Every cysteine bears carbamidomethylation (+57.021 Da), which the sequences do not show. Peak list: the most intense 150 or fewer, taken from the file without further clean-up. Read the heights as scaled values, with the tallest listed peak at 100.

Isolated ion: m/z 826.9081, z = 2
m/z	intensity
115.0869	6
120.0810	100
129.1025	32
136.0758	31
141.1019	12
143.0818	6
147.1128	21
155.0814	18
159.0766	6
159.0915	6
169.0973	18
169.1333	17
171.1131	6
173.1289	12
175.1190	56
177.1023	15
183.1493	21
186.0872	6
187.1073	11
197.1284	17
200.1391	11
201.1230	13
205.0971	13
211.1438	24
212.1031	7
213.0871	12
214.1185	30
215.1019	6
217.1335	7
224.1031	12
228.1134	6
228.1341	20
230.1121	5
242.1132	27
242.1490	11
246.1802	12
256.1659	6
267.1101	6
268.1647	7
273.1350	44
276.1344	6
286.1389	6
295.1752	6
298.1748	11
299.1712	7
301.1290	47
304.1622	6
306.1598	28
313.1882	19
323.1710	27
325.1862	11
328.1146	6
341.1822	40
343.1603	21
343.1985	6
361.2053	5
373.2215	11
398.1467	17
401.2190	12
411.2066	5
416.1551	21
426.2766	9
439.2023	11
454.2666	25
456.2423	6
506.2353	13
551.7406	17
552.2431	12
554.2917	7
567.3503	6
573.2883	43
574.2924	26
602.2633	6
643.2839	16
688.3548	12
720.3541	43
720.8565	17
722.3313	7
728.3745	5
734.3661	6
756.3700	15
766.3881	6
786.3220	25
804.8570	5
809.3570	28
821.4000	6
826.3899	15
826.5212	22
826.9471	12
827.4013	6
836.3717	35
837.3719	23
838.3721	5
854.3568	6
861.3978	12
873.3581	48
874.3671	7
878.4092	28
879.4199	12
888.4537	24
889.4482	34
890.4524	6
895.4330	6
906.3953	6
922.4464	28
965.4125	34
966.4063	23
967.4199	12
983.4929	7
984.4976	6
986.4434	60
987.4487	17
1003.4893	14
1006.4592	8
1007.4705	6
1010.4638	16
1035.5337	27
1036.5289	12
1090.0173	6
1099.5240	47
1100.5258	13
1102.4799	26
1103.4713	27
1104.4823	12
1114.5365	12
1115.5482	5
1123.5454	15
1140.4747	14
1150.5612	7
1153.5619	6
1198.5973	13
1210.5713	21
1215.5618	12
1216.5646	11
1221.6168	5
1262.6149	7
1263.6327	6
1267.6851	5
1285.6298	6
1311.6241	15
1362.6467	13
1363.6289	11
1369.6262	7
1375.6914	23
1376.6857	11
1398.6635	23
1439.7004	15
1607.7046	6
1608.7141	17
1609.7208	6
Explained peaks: 175.1190 [y1 +R], 786.3220 [y6], 873.3581 [y7 +S], 986.4434 [y8 +L], 1099.5240 [y9 +I], 1198.5973 [y10 +V], 1285.6298 [y11 +S], 1439.7004 [y13 +PG], 720.3541 [y13^2+], 214.1185 [b2 +VN], 554.2917 [b6], 722.3313 [y6-CH4SO], 809.3570 [y7-CH4SO], 922.4464 [y8-CH4SO], 1035.5337 [y9-CH4SO], 688.3548 [y13-CH4SO^2+], 224.1031 [internal PGS-H2O], 242.1132 [internal PGS], 341.1822 [internal PGSV], 454.2666 [internal PGSVI], 567.3503 [internal PGSVIL], 120.0810 [imm(F)], 720.8565 [y13^2+ M+1], 874.3671 [y7 M+1], 987.4487 [y8 M+1], 1036.5289 [y9-CH4SO M+1], 1100.5258 [y9 M+1]
Peptide candidates:
1. VNPGSVILSGEM[+15.9949]MFR, 60%
2. VNPGSVILSGEMM[+15.9949]FR, 40%
Likely interfering peptide: AALSTSLDEWLYER [z=2] - 143.0818 [b2], 256.1659 [b3], 304.1622 [y2], 343.1985 [b4], 766.3881 [y5], 895.4330 [y6], 1010.4638 [y7], 1123.5454 [y8], 1210.5713 [y9], 1311.6241 [y10]

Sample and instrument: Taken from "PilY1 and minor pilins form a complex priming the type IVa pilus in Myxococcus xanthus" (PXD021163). Sample origin: Myxococcus xanthus DK 1622. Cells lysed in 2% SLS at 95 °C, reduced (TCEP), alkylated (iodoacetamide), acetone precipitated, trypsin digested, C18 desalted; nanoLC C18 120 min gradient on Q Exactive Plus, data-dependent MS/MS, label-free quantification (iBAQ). Sample details: strain: DK1622 derivative. Proteolysis was carried out with trypsin.